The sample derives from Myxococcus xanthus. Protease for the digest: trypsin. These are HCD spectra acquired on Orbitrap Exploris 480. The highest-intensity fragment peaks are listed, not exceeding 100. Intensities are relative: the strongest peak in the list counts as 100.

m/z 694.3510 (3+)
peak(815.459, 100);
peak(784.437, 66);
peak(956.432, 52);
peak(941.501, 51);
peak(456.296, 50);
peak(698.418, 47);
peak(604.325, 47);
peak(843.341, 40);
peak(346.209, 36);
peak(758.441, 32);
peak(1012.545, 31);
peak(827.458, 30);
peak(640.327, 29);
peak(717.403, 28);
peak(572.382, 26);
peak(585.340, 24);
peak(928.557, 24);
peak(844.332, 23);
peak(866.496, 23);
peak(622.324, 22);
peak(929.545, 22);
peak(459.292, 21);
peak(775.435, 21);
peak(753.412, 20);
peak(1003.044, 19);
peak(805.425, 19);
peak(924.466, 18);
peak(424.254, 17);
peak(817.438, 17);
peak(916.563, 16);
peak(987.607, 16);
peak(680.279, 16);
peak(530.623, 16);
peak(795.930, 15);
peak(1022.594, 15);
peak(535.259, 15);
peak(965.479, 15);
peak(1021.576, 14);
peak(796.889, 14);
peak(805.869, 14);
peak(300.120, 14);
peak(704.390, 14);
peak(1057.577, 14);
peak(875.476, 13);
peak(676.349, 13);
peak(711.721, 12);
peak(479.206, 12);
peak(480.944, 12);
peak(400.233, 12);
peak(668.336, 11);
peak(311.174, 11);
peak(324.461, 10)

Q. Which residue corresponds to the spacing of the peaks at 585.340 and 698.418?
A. That is a gap of 113.078, so it matches leucine or isoleucine (L/I) (residue mass 113.084).

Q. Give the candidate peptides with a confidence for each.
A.
  M[Oxidation]QQFEYIIANELEPLAR	0.99

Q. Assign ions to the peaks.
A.
* 456.296 = y4
* 585.340 = y5
* 680.279 = b5
* 698.418 = y6
* 827.458 = y7
* 843.341 = b6
* 924.466 = y8-NH3
* 941.501 = y8
* 956.432 = b7
* 1012.545 = y9

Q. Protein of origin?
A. Terpene synthase (BHS09_31375, A0AAE6G530), residues 663 to 679 (other genes whose proteins hold it: 1).